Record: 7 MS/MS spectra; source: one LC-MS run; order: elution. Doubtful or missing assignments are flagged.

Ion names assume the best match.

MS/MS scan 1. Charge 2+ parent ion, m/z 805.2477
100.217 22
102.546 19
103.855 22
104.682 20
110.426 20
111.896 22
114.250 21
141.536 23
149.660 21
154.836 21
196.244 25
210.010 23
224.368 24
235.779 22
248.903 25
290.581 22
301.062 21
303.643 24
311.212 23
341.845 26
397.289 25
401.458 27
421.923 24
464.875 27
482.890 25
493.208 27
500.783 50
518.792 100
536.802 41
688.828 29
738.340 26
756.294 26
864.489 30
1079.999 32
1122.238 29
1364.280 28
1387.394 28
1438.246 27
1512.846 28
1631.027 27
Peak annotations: nothing assigned
Putative IDs: not identified
Precursor neutral mass: 1608.481 Da

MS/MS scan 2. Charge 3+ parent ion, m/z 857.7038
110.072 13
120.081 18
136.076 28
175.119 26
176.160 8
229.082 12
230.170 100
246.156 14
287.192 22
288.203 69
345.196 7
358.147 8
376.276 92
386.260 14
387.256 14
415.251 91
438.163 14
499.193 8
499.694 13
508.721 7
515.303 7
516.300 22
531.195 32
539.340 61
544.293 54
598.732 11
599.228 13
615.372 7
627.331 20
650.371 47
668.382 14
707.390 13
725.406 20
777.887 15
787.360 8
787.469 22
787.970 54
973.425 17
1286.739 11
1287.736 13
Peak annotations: nothing assigned
Putative IDs: none found
Precursor neutral mass: 2570.090 Da

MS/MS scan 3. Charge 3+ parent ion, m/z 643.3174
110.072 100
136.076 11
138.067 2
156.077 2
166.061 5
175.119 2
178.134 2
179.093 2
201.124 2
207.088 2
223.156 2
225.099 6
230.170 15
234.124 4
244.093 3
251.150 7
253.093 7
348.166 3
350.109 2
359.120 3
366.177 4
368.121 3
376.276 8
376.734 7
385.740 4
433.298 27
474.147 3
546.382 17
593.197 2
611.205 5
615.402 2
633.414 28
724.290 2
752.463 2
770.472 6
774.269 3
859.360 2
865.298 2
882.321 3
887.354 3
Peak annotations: nothing assigned
Putative IDs: no reliable match
Precursor neutral mass: 1926.930 Da

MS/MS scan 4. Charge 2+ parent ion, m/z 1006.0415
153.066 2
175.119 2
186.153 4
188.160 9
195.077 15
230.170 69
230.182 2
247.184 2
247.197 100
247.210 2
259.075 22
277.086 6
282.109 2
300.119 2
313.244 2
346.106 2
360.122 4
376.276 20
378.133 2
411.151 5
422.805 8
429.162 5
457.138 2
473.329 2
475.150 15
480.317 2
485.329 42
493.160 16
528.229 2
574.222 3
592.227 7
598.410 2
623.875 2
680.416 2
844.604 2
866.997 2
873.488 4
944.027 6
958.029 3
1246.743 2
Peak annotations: nothing assigned
Putative IDs: unassigned
Precursor neutral mass: 2010.068 Da

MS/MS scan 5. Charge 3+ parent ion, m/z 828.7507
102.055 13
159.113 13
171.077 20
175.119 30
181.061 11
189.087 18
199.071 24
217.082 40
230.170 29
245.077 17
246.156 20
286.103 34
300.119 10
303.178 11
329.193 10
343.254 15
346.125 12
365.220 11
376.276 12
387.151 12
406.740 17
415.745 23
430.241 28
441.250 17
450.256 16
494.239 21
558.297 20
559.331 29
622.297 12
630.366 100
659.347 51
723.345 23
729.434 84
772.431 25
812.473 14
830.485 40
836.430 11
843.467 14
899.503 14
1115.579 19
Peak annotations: 175.119 is y(1)+ +R | 246.156 is y(2)+ +A | 494.239 is y(4)+ +TM[+15.9949] | 622.297 is y(5)+ +Q | 723.345 is y(6)+ +T | 836.430 is y(7)+ +I | 343.254 is b(1)+ +[+229.1629]-L | 559.331 is b(3)+ +SE | 630.366 is b(4)+ +A | 729.434 is b(5)+ +V | 830.485 is b(6)+ +T | 329.193 is y(3)-CH4SO+ | 430.241 is y(4)-CH4SO+ | 558.297 is y(5)-CH4SO+ | 659.347 is y(6)-CH4SO+ | 772.431 is y(7)-CH4SO+ | 843.467 is y(8)-CH4SO+ | 812.473 is b(6)-H2O+ | 899.503 is b(7)-H2O+ | 1115.579 is b(9)-H2O+ | 171.077 is TS-H2O internal | 189.087 is TS internal | 199.071 is SE-H2O internal | 217.082 is SE internal | 245.077 is DE internal | 346.125 is TDE internal | 102.055 is imm. E | 230.170 is intact tag
Putative IDs:
1. [+229.1629]-LSEAVTSESVTDEAITQTM[+15.9949]AR, 99%
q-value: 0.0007 | Precursor neutral mass: 2483.230 Da

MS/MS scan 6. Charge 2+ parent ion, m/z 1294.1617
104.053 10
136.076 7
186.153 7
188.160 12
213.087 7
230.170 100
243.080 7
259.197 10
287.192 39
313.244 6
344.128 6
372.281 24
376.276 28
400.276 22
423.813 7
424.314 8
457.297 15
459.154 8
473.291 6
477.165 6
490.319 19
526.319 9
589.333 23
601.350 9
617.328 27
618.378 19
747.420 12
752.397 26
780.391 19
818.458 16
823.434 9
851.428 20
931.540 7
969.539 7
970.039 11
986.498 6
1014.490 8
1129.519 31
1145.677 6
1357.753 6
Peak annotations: 376.276 is y(1)+ +K[+229.1629] | 490.319 is y(2)+ +N | 618.378 is y(3)+ +Q | 747.420 is y(4)+ +E | 818.458 is y(5)+ +A | 931.540 is y(6)+ +L | 1145.677 is y(8)+ +LT | 1357.753 is y(10)+ +PD | 287.192 is b(1)+ +[+229.1629]-G | 400.276 is b(2)+ +I | 457.297 is b(3)+ +G | 617.328 is b(4)+ +C[+57.0215] | 780.391 is b(5)+ +Y | 851.428 is b(6)+ +A | 1014.490 is b(7)+ +Y | 1129.519 is b(8)+ +D | 473.291 is y(2)-NH3+ | 601.350 is y(3)-NH3+ | 259.197 is a(1)+ | 372.281 is a(2)+ | 589.333 is a(4)+ | 752.397 is a(5)+ | 823.434 is a(6)+ | 986.498 is a(7)+ | 213.087 is PD internal | 136.076 is imm. Y | 230.170 is intact tag
Putative IDs:
1. [+229.1629]-GIGC[+57.0215]YAYDTPDLTLAEQNK[+229.1629], 99%
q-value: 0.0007 | Precursor neutral mass: 2586.309 Da

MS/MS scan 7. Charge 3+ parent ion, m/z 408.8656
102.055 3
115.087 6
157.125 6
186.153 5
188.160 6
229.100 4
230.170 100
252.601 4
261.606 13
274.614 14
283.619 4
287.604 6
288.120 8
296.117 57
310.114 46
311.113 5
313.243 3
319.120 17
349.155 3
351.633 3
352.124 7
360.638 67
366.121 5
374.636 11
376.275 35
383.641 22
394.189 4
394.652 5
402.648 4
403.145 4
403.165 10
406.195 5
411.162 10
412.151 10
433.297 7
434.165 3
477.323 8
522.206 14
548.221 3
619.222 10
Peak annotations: 376.275 is y(1)+ +K[+229.1629] | 477.323 is y(2)+ +T | 619.222 is b(5)+ | 102.055 is imm. E | 230.170 is intact tag
Putative IDs:
1. [+42.0106]-M[+15.9949]PNM[+15.9949]AETK[+229.1629], 90%
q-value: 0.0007 | Precursor neutral mass: 1223.575 Da

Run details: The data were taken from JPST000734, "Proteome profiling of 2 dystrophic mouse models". Taxonomy: Mus musculus. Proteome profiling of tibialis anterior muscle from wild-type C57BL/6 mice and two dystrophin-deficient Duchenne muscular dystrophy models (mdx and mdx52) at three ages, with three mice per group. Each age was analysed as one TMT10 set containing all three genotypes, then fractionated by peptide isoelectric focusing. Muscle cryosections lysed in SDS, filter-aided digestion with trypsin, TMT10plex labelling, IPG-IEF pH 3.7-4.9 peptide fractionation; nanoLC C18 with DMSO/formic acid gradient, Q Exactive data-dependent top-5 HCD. Sample details: strain: C57BL/6 background; material: tibialis anterior muscle; health: mixed: healthy and Duchenne muscular dystrophy models; time: 80 weeks of age; multiplexed genotypes: wild type, mdx, mdx52 (3 mice each); fraction: IEF fraction 17. Enzymatic digestion was performed using trypsin. For these measurements the instrument was Q Exactive and fragmentation was done by HCD.